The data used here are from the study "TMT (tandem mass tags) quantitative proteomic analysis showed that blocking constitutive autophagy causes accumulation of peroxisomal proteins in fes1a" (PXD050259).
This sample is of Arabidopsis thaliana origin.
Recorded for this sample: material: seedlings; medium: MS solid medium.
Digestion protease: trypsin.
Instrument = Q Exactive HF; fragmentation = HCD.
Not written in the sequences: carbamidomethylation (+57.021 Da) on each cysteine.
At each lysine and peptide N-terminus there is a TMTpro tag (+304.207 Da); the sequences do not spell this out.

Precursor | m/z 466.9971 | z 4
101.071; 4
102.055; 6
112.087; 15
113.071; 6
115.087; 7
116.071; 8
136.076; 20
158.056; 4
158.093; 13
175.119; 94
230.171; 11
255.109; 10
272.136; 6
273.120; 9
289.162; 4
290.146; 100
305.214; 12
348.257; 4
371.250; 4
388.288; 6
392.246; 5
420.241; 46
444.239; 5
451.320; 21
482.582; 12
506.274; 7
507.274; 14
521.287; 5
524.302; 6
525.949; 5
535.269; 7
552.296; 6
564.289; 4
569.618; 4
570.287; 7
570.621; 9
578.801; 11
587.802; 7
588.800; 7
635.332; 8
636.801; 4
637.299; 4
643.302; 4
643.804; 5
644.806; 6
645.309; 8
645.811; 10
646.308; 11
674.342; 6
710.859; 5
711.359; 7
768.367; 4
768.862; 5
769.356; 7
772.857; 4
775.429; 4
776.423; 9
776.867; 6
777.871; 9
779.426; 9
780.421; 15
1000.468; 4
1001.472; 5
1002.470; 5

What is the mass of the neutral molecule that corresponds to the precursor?
Taking the proton mass 1.00728 off the m/z and then multiplying by 4 gives 1863.959 Da.

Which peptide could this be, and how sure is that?
DDRYSSKDDR
Estimated confidence: confident, 99%

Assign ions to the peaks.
{"290.146": "y2", "175.119": "y1", "420.241": "b1", "136.076": "immonium Y", "112.087": "immonium R-NH3", "507.274": "a2", "158.093": "y1-NH3", "305.214": "tag ion", "482.582": "y9+++", "578.801": "y7-H2O++", "273.120": "y2-NH3", "506.274": "y6++", "535.269": "b2", "587.802": "y7++", "272.136": "y2-H2O", "674.342": "b3-NH3", "392.246": "a1", "525.949": "b8+++", "444.239": "y8+++", "564.289": "b9+++"}

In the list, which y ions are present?
y1, y2, y6, y7, y8 and y9.

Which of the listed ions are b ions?
b1, b2, b8 and b9.

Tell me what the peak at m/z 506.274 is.
The identity of the m/z 506.274 peak is y6++: the last 6 residues (SSKDDR), charge 2+.